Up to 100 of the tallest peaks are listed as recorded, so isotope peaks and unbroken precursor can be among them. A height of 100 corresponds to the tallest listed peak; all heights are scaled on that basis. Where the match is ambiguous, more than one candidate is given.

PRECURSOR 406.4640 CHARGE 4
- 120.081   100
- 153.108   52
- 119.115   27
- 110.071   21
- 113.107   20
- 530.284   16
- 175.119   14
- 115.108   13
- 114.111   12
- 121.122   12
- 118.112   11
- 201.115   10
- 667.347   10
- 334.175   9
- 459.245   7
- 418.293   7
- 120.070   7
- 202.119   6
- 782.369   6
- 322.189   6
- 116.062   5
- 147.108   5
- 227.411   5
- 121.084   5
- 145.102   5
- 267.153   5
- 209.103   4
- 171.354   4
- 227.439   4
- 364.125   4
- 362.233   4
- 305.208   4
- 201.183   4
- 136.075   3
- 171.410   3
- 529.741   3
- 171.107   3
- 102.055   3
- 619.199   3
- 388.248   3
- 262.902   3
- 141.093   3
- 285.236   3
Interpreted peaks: 102.055 imm E, 110.071 imm H, 113.107 reporter, 114.111 reporter, 115.108 reporter, 118.112 reporter, 119.115 reporter, 121.122 reporter, 175.119 y1, 209.103 HA internal, 322.189 y2, 334.175 y5^2+, 418.293 b1, 459.245 y3, 529.741 y8^2+, 530.284 y4, 667.347 y5, 782.369 y6
Match: [+304.2054]-IFFEDHAHFR
Certainty: very high
PTMs: an iTRAQ 8-plex tag on the N-terminus; Calculated mass: 1621.8308 Da; Error: -2.4 ppm; Bond coverage: 8 of 9; Measured neutral mass: 1621.827 Da; Order taken from the database: F3-E4

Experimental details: The sample under study is from Capra hircus. Sample conditions: strain: Anhui white goat; material: ovary; itraq mix: prepubertal and pubertal ovaries. The peptides result from digestion with trypsin. Acquisition was done on Q Exactive HF.